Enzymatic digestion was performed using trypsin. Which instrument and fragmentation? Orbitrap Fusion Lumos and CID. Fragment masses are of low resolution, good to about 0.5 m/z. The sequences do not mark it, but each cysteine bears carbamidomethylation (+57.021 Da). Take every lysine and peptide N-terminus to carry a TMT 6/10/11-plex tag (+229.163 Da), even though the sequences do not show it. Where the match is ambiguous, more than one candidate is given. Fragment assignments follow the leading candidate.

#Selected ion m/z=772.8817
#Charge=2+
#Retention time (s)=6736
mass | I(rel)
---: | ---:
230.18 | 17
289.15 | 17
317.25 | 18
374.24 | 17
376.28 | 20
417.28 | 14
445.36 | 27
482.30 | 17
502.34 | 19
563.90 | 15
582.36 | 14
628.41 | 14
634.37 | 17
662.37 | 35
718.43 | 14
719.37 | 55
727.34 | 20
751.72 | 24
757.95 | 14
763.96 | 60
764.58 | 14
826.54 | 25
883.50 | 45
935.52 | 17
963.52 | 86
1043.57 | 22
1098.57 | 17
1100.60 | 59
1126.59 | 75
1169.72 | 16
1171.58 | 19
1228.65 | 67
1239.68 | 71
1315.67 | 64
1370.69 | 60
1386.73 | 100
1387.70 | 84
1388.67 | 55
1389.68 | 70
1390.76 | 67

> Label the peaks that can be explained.
582.36 = y4; 826.54 = y6 +PF; 883.50 = y7 +G; 1043.57 = y8 +C; 1100.60 = y9 +G; 1171.58 = y10 +A; 1228.65 = y11 +G; 317.25 = b1 +S; 374.24 = b2 +G; 445.36 = b3 +A; 502.34 = b4 +G; 662.37 = b5 +C; 719.37 = b6 +G; 963.52 = b8 +PF; 1126.59 = b9 +Y; 1239.68 = b10 +L; 1370.69 = b11 +M; 417.28 = a3; 634.37 = a5; 935.52 = a8; 1098.57 = a9; 289.15 = y2-NH3 or a1; 763.96 = prec-H2O++

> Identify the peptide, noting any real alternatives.
SGAGCGPFYLMR (prob. 99%)